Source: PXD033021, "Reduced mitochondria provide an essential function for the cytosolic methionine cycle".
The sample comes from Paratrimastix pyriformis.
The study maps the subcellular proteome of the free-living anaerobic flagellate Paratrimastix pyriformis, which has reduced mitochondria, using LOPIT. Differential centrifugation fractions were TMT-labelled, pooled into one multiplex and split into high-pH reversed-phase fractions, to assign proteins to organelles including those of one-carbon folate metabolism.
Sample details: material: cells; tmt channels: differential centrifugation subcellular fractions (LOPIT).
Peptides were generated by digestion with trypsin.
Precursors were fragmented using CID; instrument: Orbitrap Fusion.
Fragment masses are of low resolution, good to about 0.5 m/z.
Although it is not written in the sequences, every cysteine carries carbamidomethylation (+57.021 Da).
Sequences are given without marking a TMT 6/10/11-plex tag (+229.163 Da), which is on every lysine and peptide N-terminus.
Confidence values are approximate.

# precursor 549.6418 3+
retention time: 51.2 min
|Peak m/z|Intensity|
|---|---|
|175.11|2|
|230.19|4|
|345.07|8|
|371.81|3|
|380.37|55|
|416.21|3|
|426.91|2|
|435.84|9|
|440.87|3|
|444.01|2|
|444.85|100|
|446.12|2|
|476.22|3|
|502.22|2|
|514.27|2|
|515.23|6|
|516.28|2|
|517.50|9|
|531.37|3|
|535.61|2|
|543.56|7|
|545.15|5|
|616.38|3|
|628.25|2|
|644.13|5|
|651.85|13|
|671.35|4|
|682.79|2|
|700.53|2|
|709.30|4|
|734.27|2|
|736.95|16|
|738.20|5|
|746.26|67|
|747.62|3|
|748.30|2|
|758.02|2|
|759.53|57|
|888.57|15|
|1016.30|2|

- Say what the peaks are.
  175.11 y1; 380.37 y5++ or b5++; 416.21 b2; 435.84 b6-H2O++ or y6-H2O++; 444.85 y6++ or b6++; 517.50 a3; 545.15 b3; 651.85 y10++; 671.35 y4-NH3; 736.95 b10++; 759.53 y5; 888.57 y6

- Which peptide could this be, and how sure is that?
  DAEVDEAGVKR (99%)